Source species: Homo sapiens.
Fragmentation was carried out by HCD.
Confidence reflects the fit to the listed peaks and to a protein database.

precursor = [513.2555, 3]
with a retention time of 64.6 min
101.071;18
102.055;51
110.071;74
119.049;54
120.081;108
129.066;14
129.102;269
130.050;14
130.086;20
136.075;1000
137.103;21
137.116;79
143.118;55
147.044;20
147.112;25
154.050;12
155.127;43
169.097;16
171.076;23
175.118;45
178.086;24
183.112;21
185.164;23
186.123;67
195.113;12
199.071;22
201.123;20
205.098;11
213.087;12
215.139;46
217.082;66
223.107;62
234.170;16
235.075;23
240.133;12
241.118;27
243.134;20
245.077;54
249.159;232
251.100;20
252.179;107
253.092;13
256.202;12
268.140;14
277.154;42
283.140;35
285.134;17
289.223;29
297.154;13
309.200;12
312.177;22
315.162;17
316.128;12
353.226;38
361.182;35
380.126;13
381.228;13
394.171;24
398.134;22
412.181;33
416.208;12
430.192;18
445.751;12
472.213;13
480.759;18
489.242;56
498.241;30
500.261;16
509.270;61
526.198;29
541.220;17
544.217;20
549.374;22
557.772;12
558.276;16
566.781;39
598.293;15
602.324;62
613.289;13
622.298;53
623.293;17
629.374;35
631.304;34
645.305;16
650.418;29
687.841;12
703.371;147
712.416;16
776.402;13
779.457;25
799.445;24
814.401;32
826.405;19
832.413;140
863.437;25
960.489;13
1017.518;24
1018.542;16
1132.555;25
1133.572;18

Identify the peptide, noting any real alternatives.
#1 YLEN[+0.9840]GKETLQRAD (99%)

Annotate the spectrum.
imm(Q) (101.071); imm(E) (102.055); imm(Y) (136.075); GK internal (186.123); TL internal (215.139); EN[+0.9840]-CO internal (217.082); LE internal (243.134); EN[+0.9840] internal (245.077); a2 (249.159); b2 (277.154); y3 (361.182); EN[+0.9840]GK internal (430.192); y4-NH3 (472.213); y8++ (480.759); y4 (489.242); y9-H2O++ (500.261); y9++ (509.270); y10-H2O++ (557.772); y10-H2O++ isotope (558.276); y10++ (566.781); y5 (602.324); y11-H2O++ (622.298); y11++ (631.304); y12++ (687.841); y6 (703.371); y7-H2O (814.401); y7 (832.413); y10 (1132.555)